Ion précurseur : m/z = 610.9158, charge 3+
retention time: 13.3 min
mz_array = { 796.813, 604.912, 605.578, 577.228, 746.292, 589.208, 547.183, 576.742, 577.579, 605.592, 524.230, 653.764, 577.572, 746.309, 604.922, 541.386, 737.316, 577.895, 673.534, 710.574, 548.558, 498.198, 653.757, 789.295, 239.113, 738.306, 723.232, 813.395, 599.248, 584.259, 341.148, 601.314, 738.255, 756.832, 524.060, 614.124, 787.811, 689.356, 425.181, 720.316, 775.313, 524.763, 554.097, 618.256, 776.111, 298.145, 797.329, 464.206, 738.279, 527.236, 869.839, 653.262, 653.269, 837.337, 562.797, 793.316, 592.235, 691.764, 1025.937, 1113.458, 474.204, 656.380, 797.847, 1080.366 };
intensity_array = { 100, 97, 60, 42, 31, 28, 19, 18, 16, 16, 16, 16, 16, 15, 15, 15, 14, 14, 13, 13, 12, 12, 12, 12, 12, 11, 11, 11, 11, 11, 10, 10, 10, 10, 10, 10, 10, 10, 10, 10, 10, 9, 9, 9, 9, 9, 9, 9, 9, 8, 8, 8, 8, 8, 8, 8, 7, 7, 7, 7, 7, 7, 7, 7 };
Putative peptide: THTGEKPY(ph)GC(cam)QQC(cam)GK (about even); or THTGEKPY(ph)QC(cam)NAC(cam)GK (less likely); or THTGEKPY(ph)VC(cam)GEC(cam)GR (less likely)
The evidence is split between these peptides.
Observed mass: 1829.726 Da
Interpreted peaks, taking the likeliest candidate: 796.813 = y13 2+; 604.912 = precursor-H2O 3+; 746.292 = y12 2+; 589.208 = y9 2+; 239.113 = b2; 787.811 = y13-H2O 2+; 425.181 = int(HTGE); 653.262 = y10 2+; 837.337 = y7; 1080.366 = y8

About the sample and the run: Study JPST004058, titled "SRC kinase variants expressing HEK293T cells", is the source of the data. The sample comes from Homo sapiens. Experimental condition: strain: HEK293T; material: cell lysate; extract: TiO2 phosphopeptide enrichment. Proteolysis was carried out with trypsin.